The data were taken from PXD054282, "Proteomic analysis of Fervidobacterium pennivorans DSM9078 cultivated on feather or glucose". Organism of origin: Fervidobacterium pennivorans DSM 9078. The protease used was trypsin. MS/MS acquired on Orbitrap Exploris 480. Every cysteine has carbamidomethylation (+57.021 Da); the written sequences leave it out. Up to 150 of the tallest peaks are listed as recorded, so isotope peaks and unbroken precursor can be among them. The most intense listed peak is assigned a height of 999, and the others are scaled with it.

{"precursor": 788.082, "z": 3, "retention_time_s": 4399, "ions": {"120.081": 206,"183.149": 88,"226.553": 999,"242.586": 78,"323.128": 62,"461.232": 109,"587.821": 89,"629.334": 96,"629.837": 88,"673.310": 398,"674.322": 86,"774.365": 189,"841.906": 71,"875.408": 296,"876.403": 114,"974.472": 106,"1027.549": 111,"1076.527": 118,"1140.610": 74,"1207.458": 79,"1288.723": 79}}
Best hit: IPLESRPTVFFTVTTPDENAK
Assignment confidence: very likely
Modifications: none | Molecular formula: C107H168N26O34 | Calculated monoisotopic mass: 2361.2216 Da | Explained intensity: 39% | Organism: Fervidobacterium pennivorans
Peaks accounted for: 673.310 = y6, 875.408 = y8, 120.081 = immonium F, 774.365 = y7, 461.232 = y4, 974.472 = y9, 183.149 = a2